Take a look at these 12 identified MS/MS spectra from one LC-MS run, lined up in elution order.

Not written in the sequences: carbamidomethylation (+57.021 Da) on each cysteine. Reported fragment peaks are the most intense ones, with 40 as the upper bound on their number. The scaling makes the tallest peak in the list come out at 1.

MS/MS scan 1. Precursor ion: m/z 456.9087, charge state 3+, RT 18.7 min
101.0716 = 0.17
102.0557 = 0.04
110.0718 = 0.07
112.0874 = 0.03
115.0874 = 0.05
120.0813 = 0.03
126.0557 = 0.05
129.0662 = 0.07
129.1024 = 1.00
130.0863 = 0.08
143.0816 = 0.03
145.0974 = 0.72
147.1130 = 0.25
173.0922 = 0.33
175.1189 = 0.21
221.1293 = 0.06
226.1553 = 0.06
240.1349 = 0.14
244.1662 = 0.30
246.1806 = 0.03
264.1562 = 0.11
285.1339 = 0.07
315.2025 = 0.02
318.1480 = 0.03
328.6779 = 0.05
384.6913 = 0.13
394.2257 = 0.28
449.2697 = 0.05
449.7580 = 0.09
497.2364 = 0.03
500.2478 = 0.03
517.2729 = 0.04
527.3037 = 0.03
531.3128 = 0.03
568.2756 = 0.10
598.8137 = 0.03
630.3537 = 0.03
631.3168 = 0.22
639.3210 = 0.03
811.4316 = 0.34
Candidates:
1. TAAGEKPAEGAAAPK (prob. 0.90)
Formula: C58H97N17O21
Error: -0.2 ppm
Peak annotations: {"102.0557": "imm. E", "129.1024": "y1-H2O+", "130.0863": "y1-NH3+", "145.0974": "a2+", "147.1130": "y1+", "173.0922": "b2+", "226.1553": "y2-H2O+", "240.1349": "AAP internal", "244.1662": "y2+", "315.2025": "y3+", "497.2364": "PAEGAA internal", "598.8137": "y13++", "811.4316": "y9+"}

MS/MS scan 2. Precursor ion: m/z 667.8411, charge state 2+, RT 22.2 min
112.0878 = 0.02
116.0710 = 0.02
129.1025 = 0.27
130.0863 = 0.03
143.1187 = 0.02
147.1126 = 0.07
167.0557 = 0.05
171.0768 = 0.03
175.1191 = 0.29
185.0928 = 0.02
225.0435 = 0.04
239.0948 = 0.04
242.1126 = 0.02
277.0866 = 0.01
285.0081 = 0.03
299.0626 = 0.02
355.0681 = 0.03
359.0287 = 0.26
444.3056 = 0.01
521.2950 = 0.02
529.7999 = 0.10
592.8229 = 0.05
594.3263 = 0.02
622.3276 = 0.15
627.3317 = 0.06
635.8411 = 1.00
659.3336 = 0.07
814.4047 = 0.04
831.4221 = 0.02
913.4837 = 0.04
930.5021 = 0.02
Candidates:
1. M[+15.9949]EKVEEELRR (prob. 0.99)
Formula: C54H95N17O20S
Error: +1.2 ppm
Peak annotations: {"112.0878": "imm. R-NH3", "175.1191": "y1+", "277.0866": "b2+", "444.3056": "y3+", "521.2950": "y8-NH3++", "529.7999": "y8++", "594.3263": "y9++", "635.8411": "precursor-CH4SO++", "659.3336": "precursor-NH3++", "814.4047": "y6-NH3+", "831.4221": "y6+", "913.4837": "y7-NH3+", "930.5021": "y7+"}

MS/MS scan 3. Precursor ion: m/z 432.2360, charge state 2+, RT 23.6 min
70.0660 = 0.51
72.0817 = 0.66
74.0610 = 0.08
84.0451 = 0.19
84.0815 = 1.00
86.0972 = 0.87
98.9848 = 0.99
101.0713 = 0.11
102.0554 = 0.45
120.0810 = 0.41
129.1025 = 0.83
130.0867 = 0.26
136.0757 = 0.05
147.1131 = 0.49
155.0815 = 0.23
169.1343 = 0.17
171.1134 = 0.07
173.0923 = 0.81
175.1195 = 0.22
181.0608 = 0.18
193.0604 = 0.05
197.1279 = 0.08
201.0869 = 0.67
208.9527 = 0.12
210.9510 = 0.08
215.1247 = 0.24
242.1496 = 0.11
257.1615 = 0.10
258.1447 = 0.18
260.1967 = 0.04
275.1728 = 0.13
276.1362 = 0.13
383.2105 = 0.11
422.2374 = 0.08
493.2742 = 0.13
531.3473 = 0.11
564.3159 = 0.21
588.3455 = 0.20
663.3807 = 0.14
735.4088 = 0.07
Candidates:
1. AEVAAFQK (prob. 0.99)
Formula: C39H62N10O12
Error: +3.0 ppm
Peak annotations: {"72.0817": "imm. V", "84.0451": "imm. E-H2O", "84.0815": "imm. K-NH3", "101.0713": "imm. Q", "102.0554": "imm. E", "120.0810": "imm. F", "129.1025": "y1-H2O+", "130.0867": "y1-NH3+", "147.1131": "y1+", "173.0923": "a2+", "201.0869": "b2+", "242.1496": "VAA internal", "257.1615": "y2-H2O+", "258.1447": "y2-NH3+", "275.1728": "y2+", "422.2374": "y3+", "493.2742": "y4+", "564.3159": "y5+", "663.3807": "y6+"}

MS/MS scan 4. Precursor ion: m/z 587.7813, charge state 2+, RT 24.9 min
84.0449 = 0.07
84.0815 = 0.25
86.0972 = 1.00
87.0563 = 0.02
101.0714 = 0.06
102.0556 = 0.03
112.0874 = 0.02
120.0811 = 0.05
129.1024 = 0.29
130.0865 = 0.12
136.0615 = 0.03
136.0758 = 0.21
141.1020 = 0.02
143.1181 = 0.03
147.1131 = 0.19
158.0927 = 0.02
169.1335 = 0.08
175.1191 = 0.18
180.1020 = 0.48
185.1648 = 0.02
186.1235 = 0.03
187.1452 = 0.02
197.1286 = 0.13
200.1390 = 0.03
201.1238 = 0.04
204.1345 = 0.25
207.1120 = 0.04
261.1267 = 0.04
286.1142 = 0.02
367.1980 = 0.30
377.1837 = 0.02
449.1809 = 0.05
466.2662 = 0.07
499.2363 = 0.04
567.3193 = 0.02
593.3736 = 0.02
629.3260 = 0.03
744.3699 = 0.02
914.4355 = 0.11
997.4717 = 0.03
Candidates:
1. IM[+15.9949]GNNYVYGK (prob. 0.99)
Formula: C52H79N13O16S
Error: -0.7 ppm
Peak annotations: {"84.0815": "imm. K-NH3", "86.0972": "imm. L/I", "87.0563": "imm. N", "129.1024": "y1-H2O+", "130.0865": "y1-NH3+", "136.0758": "imm. Y", "147.1131": "y1+", "186.1235": "y2-H2O+", "197.1286": "b2-CH4SO+", "204.1345": "y2+", "261.1267": "b2+", "286.1142": "GNN internal", "367.1980": "y3+", "377.1837": "NYV internal", "449.1809": "GNNY internal", "466.2662": "y4+", "629.3260": "y5+", "744.3699": "b7-CH4SO+", "914.4355": "y8+", "997.4717": "y9-CH4SO+"}

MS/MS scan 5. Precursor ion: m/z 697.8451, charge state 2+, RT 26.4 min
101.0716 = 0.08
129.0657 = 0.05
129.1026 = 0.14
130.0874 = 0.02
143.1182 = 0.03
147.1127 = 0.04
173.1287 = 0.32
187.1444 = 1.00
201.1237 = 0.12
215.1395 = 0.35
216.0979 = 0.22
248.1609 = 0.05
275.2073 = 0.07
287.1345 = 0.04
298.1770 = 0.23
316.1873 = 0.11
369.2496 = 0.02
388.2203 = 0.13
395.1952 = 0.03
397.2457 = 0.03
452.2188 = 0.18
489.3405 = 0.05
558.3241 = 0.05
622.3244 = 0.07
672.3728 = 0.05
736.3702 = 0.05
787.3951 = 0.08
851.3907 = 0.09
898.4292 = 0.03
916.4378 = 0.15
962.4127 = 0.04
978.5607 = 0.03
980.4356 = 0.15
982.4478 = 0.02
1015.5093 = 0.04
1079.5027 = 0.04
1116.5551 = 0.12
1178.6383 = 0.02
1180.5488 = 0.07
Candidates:
1. TLTVEDNGIGM[+15.9949]TK (prob. 0.99)
Formula: C57H99N15O23S
Error: -0.2 ppm
Peak annotations: {"129.1026": "y1-H2O+", "130.0874": "y1-NH3+", "147.1127": "y1+", "173.1287": "TV-CO internal", "187.1444": "a2+", "201.1237": "TV internal", "215.1395": "b2+", "248.1609": "y2+", "298.1770": "b3-H2O+", "316.1873": "b3+", "388.2203": "y4-CH4SO+", "395.1952": "y3+", "397.2457": "b4-H2O+", "452.2188": "y4+", "558.3241": "y6-CH4SO+", "622.3244": "y6+", "672.3728": "y7-CH4SO+", "736.3702": "y7+", "787.3951": "y8-CH4SO+", "851.3907": "y8+", "916.4378": "y9-CH4SO+", "980.4356": "y9+", "1015.5093": "y10-CH4SO+", "1079.5027": "y10+", "1116.5551": "y11-CH4SO+", "1180.5488": "y11+"}

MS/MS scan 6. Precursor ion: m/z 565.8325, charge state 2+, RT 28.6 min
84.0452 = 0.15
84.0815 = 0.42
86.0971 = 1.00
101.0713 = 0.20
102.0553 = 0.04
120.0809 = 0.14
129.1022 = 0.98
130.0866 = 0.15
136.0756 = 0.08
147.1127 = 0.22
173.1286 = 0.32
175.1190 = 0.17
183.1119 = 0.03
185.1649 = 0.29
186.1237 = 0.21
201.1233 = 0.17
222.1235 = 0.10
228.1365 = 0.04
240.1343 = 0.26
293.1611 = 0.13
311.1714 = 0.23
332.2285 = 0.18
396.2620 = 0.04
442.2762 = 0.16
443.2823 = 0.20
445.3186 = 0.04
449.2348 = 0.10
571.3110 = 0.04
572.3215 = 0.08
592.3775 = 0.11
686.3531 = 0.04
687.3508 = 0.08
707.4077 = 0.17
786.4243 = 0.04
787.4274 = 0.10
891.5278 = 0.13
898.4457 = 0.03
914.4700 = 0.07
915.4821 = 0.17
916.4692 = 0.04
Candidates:
1. [-17.0265]-QKALDFIGKK (prob. 0.99)
Formula: C53H87N13O14
Error: +0.8 ppm
Peak annotations: {"84.0452": "a1+", "84.0815": "imm. K-NH3", "86.0971": "imm. L/I", "101.0713": "imm. Q", "120.0809": "imm. F", "129.1022": "y1-H2O+", "130.0866": "y1-NH3+", "147.1127": "y1+", "186.1237": "GK internal", "222.1235": "b2-H2O+", "240.1343": "b2+", "293.1611": "b3-H2O+", "311.1714": "b3+", "332.2285": "y3+", "592.3775": "y5+", "686.3531": "b6+", "707.4077": "y6+", "891.5278": "y8+"}

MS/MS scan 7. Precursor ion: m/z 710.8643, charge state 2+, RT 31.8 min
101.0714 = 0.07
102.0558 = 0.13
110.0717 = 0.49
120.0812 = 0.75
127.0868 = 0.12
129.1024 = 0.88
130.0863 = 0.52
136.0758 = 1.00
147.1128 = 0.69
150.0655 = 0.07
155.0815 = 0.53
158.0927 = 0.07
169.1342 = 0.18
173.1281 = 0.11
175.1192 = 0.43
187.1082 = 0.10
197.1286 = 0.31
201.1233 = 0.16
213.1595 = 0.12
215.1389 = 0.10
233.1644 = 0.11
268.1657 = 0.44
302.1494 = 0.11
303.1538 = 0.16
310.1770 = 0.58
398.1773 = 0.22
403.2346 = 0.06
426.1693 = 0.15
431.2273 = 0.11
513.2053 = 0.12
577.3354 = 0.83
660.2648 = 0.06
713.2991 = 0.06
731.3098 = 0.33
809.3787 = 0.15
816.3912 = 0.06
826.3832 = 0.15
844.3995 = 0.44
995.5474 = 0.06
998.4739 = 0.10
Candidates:
1. GSSGHSFAIPGLYK (prob. 0.99)
Formula: C65H97N17O19
Error: -0.4 ppm
Peak annotations: {"110.0717": "imm. H", "120.0812": "imm. F", "127.0868": "PG-CO internal", "129.1024": "y1-H2O+", "130.0863": "y1-NH3+", "136.0758": "imm. Y", "147.1128": "y1+", "155.0815": "PG internal", "268.1657": "IPG internal", "310.1770": "y2+", "398.1773": "a5+", "426.1693": "b5+", "431.2273": "PGLY internal", "513.2053": "b6+", "577.3354": "y5+", "660.2648": "b7+", "713.2991": "b8-H2O+", "731.3098": "b8+", "826.3832": "b9-H2O+", "844.3995": "b9+", "995.5474": "y9+", "998.4739": "b11+"}

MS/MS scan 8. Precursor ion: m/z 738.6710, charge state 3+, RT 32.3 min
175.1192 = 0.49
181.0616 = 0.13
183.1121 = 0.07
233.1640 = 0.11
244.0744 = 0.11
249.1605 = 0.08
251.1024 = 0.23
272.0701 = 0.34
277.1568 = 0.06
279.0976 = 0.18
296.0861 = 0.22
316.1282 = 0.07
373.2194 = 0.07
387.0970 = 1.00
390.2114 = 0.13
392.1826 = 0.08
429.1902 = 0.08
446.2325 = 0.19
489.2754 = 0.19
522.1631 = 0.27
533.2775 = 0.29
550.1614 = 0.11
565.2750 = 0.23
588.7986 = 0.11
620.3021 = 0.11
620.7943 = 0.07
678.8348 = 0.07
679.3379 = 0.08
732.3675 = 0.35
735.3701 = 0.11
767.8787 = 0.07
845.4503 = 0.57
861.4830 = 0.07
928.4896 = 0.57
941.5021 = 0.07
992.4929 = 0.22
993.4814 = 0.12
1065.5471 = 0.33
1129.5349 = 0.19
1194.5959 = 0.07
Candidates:
1. ECDYLLYQHM[+15.9949]LNEVQSR (prob. 0.90)
Formula: C94H144N26O32S2
Error: +1.4 ppm
Peak annotations: {"175.1192": "y1+", "249.1605": "YL-CO internal", "251.1024": "DY-CO internal", "272.0701": "b2-H2O+", "277.1568": "YL internal", "279.0976": "DY internal", "387.0970": "b3-H2O+", "390.2114": "y3+", "392.1826": "DYL internal", "429.1902": "YQH internal", "489.2754": "y4+", "533.2775": "y9-CH4SO++", "550.1614": "b4-H2O+", "565.2750": "y9++", "620.3021": "y10-H2O++", "620.7943": "y10-NH3++", "732.3675": "y6+", "845.4503": "y7+", "928.4896": "y8-CH4SO+", "992.4929": "y8+", "1065.5471": "y9-CH4SO+", "1129.5349": "y9+"}

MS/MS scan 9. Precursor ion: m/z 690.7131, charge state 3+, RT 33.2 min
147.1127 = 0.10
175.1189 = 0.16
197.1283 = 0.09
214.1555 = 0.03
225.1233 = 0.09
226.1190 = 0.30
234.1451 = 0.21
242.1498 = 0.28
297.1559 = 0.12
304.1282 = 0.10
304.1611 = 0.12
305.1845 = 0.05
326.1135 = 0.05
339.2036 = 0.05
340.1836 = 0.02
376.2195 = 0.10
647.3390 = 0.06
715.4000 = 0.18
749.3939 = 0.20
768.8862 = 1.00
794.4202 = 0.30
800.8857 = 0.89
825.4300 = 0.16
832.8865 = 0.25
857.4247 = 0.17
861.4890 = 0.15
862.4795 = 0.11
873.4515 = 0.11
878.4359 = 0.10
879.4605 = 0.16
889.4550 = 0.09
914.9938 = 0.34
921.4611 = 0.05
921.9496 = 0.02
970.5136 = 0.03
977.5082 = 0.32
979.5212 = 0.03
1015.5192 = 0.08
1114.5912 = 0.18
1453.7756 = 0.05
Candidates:
1. IQAGLPVYREEVPLEAASK (prob. 0.90)
Formula: C93H152N24O29
Error: +0.9 ppm
Peak annotations: {"147.1127": "y1+", "214.1555": "a2+", "225.1233": "b2-NH3+", "234.1451": "y2+", "242.1498": "b2+", "305.1845": "y3+", "339.2036": "AGLP internal", "376.2195": "y4+", "715.4000": "y7+", "794.4202": "y14++", "914.9938": "y17++", "970.5136": "y18-NH3++"}

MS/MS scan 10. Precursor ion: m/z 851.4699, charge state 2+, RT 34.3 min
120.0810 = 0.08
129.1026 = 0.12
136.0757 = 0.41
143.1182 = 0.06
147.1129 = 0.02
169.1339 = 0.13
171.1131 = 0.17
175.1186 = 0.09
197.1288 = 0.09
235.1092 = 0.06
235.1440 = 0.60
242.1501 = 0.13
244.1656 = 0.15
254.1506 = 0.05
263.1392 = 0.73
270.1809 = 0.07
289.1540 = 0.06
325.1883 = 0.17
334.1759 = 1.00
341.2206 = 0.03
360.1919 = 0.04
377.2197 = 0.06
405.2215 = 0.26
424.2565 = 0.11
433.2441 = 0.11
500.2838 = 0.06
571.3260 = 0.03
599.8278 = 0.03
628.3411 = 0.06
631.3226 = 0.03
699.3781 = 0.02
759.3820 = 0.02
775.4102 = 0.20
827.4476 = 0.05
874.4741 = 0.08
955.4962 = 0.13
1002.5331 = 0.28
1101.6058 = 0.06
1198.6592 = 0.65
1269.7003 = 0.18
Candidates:
1. YVAVAPVGAVFQQGAPK (prob. 0.99)
Formula: C80H124N20O21
Error: +0.2 ppm
Peak annotations: {"120.0810": "imm. F", "129.1026": "y1-H2O+", "136.0757": "imm. Y", "143.1182": "VA-CO internal", "147.1129": "y1+", "169.1339": "PV-CO internal", "171.1131": "VA internal", "197.1288": "PV internal", "235.1440": "a2+", "242.1501": "AVA internal", "244.1656": "y2+", "254.1506": "PVG internal", "263.1392": "b2+", "270.1809": "VAV internal", "325.1883": "APVG internal", "334.1759": "b3+", "341.2206": "VAVA internal", "424.2565": "PVGAV internal", "433.2441": "b4+", "500.2838": "y5+", "571.3260": "PVGAVF internal", "599.8278": "y12++", "628.3411": "y6+", "775.4102": "y7+", "874.4741": "y8+", "1002.5331": "y10+", "1101.6058": "y11+", "1198.6592": "y12+", "1269.7003": "y13+"}

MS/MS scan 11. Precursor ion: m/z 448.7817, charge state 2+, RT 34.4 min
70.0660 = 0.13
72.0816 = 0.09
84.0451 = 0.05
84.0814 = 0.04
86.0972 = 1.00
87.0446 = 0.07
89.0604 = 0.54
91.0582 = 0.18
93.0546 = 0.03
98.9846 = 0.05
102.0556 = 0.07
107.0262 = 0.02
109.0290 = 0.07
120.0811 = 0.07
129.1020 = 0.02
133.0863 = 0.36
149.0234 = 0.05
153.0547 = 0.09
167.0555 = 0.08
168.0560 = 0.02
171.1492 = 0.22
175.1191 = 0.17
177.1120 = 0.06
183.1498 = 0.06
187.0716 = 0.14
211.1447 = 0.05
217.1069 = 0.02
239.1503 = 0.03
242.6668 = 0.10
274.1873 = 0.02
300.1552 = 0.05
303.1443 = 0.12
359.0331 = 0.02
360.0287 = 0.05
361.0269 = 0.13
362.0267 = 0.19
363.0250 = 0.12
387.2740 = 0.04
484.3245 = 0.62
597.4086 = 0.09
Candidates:
1. EGLLPLVR (prob. 0.98)
Formula: C41H73N11O11
Error: -0.3 ppm
Peak annotations: {"70.0660": "imm. P", "72.0816": "imm. V", "84.0451": "imm. E-H2O", "86.0972": "imm. L/I", "102.0556": "a1+", "175.1191": "y1+", "183.1498": "LP-CO internal", "187.0716": "b2+", "211.1447": "LP internal", "242.6668": "y4++", "274.1873": "y2+", "300.1552": "b3+", "387.2740": "y3+", "484.3245": "y4+", "597.4086": "y5+"}

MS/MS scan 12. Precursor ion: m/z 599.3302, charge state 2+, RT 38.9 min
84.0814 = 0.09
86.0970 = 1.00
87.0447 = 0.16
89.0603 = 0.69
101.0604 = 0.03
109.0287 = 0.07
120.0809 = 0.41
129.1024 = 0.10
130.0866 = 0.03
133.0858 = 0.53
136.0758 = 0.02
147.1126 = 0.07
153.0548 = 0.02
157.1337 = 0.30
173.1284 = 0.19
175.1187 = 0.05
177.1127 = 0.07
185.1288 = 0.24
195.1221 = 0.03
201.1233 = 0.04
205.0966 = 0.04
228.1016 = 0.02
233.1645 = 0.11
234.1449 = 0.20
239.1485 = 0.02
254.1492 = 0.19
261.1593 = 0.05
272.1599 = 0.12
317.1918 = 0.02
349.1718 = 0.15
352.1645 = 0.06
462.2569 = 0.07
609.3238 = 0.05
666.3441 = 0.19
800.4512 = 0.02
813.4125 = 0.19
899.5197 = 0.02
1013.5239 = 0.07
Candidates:
1. LASLFGFIDSK (prob. 0.99)
Formula: C57H88N12O16
Error: +1.4 ppm
Peak annotations: {"84.0814": "imm. K-NH3", "86.0970": "imm. L/I", "120.0809": "imm. F", "129.1024": "y1-H2O+", "130.0866": "y1-NH3+", "147.1126": "y1+", "157.1337": "a2+", "173.1284": "SL-CO internal", "185.1288": "b2+", "201.1233": "SL internal", "205.0966": "FG internal", "233.1645": "LF-CO internal", "234.1449": "y2+", "254.1492": "b3-H2O+", "261.1593": "LF internal", "272.1599": "b3+", "349.1718": "y3+", "352.1645": "FGF internal", "462.2569": "y4+", "609.3238": "y5+", "666.3441": "y6+", "813.4125": "y7+", "1013.5239": "y9+"}

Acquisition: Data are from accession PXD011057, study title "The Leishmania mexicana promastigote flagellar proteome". The sample was taken from Leishmania mexicana MHOM/GT/2001/U1103. The study defines the protein composition of the Leishmania mexicana promastigote flagellum. Promastigotes were deflagellated by calcium shock and mechanical shearing; isolated flagella and deflagellated cell bodies were each split into detergent-soluble and detergent-insoluble fractions, and the four fractions were compared by label-free spectral index quantitation (SINQ) to find proteins enriched in each. Experimental condition: run type: fraction series; time: promastigote stage; material: deflagellated cell bodies; extract: detergent-soluble (1% octylglucoside supernatant); fraction: gel slice 3. The protein sample was treated with trypsin for digestion. Instrument of acquisition: Q Exactive.